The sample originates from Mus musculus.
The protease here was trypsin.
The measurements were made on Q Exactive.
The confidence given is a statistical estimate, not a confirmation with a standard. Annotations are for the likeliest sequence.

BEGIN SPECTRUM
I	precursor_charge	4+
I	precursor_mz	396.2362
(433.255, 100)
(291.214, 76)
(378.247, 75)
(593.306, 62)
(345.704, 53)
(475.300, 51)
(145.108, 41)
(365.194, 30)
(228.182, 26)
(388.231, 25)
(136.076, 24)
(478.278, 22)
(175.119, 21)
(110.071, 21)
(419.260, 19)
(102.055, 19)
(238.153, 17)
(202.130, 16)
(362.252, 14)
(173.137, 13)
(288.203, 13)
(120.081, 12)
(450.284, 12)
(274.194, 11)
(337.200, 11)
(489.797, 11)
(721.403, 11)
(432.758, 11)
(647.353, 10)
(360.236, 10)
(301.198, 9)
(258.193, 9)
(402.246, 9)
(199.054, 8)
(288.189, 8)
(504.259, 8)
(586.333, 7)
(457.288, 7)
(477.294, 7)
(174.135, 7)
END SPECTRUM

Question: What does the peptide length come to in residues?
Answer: Length: 10 residues.

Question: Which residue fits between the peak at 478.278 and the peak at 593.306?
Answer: The peaks are 115.028 apart, matching aspartate (D) with residue mass 115.027.

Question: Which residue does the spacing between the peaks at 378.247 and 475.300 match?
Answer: With a residue mass of 97.053, proline (P) matches the gap of 97.053.

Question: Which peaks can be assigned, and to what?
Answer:
mz,ion
291.21,y1
378.25,y2
475.30,y3
238.15,y3²⁺
202.13,b1
365.19,b2
478.28,b3
593.31,b4
433.26,b5²⁺
489.80,b6²⁺
360.24,y2-H2O
457.29,y3-H2O
586.33,y4-H2O
174.14,a1
337.20,a2
450.28,a3
388.23,int DK(+144.10)
102.06,immonium E
136.08,immonium Y
145.11,tag ion

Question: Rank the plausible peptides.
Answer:
- (+144.10)-GYLDK(+144.10)LEPSK(+144.10), 0.99

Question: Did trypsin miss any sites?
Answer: Missed cleavages: 1; C-terminal to K5.

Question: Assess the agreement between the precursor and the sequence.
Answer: The theoretical m/z is 396.2358, which gives an error of +1.1 ppm.

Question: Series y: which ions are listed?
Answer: y1, y2 and y3.